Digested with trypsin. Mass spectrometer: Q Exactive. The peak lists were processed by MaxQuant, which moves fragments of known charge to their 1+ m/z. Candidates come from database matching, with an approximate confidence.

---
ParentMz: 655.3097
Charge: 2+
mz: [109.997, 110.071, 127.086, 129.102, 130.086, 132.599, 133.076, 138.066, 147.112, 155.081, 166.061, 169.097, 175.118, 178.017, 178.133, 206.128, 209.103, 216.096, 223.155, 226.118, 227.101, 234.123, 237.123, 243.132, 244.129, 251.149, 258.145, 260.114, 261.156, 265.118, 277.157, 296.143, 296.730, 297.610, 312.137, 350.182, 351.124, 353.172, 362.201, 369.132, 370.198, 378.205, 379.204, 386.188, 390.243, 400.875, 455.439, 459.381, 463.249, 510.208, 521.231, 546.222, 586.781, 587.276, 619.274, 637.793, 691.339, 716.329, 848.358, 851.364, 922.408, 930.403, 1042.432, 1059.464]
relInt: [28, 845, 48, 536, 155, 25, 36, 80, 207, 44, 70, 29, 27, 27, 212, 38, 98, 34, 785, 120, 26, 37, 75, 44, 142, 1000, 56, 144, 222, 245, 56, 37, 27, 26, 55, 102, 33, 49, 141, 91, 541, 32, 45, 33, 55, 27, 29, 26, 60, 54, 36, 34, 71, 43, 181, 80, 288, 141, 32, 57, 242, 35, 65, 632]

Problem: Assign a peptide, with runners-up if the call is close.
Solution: HLHAC[+57.0215]PMTTNK, 99%

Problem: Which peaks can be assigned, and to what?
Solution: {"110.071": "immonium H", "129.102": "y1-H2O", "130.086": "y1-NH3", "147.112": "y1", "209.103": "internal HA", "216.096": "internal TN", "223.155": "a2", "244.129": "y2-NH3", "251.149": "b2", "261.156": "y2", "362.201": "y3", "369.132": "internal HAC[+57.0215]", "370.198": "b3-H2O", "463.249": "y4", "521.231": "y9-H2O++", "586.781": "y10++", "619.274": "b5", "691.339": "y6", "716.329": "b6", "851.364": "y7", "922.408": "y8", "930.403": "b8-H2O", "1042.432": "y9-NH3", "1059.464": "y9"}